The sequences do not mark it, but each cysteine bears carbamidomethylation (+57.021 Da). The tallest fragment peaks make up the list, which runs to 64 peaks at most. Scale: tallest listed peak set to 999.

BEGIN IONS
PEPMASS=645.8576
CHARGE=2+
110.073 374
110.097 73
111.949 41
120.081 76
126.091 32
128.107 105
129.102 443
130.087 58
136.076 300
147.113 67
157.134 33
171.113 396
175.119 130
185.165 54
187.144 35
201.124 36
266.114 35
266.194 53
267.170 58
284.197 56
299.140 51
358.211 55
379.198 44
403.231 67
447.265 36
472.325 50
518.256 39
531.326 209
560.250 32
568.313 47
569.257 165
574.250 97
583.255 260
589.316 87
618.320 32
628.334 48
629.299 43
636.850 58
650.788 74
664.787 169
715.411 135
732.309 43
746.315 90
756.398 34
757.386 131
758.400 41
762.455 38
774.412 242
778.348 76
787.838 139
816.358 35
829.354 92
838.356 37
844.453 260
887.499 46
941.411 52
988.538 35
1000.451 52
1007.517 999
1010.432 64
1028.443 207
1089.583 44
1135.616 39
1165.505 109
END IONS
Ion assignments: 175.119 y1 +R, 472.325 y4 +LAL, 715.411 y6 +NE, 358.211 y6^2, 844.453 y7 +E, 1007.517 y8 +Y, 1135.616 y9 +K, 568.313 y9^2, 284.197 b2 +[Acetyl]-LK, 447.265 b3 +Y, 267.170 b2-NH3, 128.107 a1, 636.850 prec-H2O^2, 136.076 Y immonium
Call: [Acetyl]-LKYENELALR
Estimated probability: 75%
Neutral mass: 1289.701 Da

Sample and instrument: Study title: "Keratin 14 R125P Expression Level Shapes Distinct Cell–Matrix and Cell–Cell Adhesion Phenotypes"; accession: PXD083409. The sample comes from Homo sapiens. Sample conditions: material: integrin adhesion complexes from keratinocytes; time: 72 h culture; extract: DTBP-crosslinked integrin adhesion complex isolation, in-gel trypsin digestion. Enzymatic digestion was performed using trypsin. Source instrument: Q Exactive HF.